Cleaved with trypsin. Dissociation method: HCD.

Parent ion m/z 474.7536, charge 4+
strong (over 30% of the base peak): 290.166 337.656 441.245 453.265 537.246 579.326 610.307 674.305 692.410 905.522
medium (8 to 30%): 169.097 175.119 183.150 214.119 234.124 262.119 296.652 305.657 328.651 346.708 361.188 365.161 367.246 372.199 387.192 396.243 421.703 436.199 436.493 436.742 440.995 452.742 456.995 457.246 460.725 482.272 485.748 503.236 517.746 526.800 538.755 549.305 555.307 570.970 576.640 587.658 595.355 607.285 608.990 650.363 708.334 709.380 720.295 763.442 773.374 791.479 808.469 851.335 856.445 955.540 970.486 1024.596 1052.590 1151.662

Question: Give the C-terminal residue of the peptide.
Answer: Arginine (R)

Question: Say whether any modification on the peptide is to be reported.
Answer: Yes, oxidation on M15.

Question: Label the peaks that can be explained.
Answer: 175.119 -> y(1) | 436.199 -> y(3) | 537.246 -> y(4) | 674.305 -> y(5) | 337.656 -> y(5)^2+ | 773.374 -> y(6) | 387.192 -> y(6)^2+ | 460.725 -> y(7)^2+ | 517.746 -> y(8)^2+ | 576.640 -> y(14)^3+ | 608.990 -> y(15)^3+ | 456.995 -> y(15)^4+ | 169.097 -> b(2) | 650.363 -> b(6) | 763.442 -> b(7) | 372.199 -> y(3)-64 | 610.307 -> y(5)-64 | 305.657 -> y(5)-64^2+ | 328.651 -> y(5)-18^2+ | 709.380 -> y(6)-64 | 856.445 -> y(7)-64 | 970.486 -> y(8)-64 | 485.748 -> y(8)-64^2+ | 361.188 -> internal VNF | 367.246 -> internal PIR | 482.272 -> internal IRPD | 579.326 -> internal PIRPD | 692.410 -> internal PIRPDI | 457.246 -> y(15)^4+ M+1

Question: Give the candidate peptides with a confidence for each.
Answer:
* APIRPDIVNFVHTNM(ox)R	almost certain